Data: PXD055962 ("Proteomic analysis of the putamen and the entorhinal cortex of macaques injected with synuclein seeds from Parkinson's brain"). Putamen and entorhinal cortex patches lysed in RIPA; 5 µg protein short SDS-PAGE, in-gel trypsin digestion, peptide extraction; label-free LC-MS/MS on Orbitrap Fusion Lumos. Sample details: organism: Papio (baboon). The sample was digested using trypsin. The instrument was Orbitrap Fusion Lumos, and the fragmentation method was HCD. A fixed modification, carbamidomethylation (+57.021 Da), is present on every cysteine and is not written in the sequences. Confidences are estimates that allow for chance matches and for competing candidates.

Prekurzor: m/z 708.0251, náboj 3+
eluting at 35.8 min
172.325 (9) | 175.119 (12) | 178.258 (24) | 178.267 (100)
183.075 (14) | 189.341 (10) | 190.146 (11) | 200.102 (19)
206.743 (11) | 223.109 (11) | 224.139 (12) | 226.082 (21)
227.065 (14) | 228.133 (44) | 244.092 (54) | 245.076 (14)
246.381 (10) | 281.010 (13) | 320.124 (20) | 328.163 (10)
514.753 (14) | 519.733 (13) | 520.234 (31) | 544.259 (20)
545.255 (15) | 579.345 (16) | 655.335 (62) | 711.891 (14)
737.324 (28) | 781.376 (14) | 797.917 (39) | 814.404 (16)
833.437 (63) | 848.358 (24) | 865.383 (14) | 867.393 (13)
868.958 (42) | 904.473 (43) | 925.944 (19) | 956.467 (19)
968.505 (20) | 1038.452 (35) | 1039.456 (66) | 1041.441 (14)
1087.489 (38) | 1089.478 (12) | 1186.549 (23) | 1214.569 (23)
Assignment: GEGAAAAGDGLGRPLGPTPSQSR (confidence 90%)
PTMs: none
Elemental formula: C87H144N30O32
Theoretical neutral mass: 2121.0563 Da
Bonds covered: 8 of 22
Source protein: Solute carrier family 12 member 2 (SLC12A2, A0A2I3MH81)
Residues: 58-80
Ions assigned: 175.119 -> y(1); 200.102 -> int(GAA); 226.082 -> b(3)-H2O; 228.133 -> int(GLG); 244.092 -> b(3); 711.891 -> y(14)++; 797.917 -> y(16)++; 814.404 -> b(19)-H2O++; 833.437 -> y(17)++; 868.958 -> y(18)++; 904.473 -> y(19)++; 968.505 -> y(21)++